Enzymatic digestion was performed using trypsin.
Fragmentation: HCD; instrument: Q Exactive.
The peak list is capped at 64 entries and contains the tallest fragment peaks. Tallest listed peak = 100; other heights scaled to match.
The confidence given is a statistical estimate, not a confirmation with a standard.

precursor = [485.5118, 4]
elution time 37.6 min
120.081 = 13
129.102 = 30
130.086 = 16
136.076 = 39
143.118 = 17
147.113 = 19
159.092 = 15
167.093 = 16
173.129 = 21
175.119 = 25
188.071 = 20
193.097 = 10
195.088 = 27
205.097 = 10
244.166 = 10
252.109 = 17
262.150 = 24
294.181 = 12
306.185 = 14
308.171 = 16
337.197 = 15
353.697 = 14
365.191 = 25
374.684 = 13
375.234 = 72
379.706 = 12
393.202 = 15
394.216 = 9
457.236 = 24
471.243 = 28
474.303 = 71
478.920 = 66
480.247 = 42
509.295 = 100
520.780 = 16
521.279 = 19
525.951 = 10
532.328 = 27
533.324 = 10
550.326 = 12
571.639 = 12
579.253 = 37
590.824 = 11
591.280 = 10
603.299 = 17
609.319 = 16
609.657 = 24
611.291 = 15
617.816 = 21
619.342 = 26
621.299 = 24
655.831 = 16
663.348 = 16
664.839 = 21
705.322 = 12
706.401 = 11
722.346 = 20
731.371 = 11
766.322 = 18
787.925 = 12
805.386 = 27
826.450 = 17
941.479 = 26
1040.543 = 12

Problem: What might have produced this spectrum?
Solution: LGGHLVQGHVDGTGHVISR
Reliability: 99%

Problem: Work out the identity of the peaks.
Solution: [(143.118, "a2"), (175.119, "y1"), (252.109, "int(GGH)"), (262.150, "y2"), (306.185, "y5 2+"), (308.171, "int(GHL)"), (337.197, "a4"), (365.191, "b4"), (375.234, "y3"), (393.202, "y11 3+"), (471.243, "y9 2+"), (474.303, "y4"), (520.780, "y10 2+"), (521.279, "y10 2+ 13C"), (609.319, "y18 3+"), (609.657, "y18 3+ 13C"), (617.816, "y12 2+"), (655.831, "b14-H2O 2+"), (664.839, "b14 2+"), (731.371, "y14 2+"), (787.925, "y15 2+"), (826.450, "y8"), (941.479, "y9"), (1040.543, "y10")]

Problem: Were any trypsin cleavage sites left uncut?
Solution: No, none.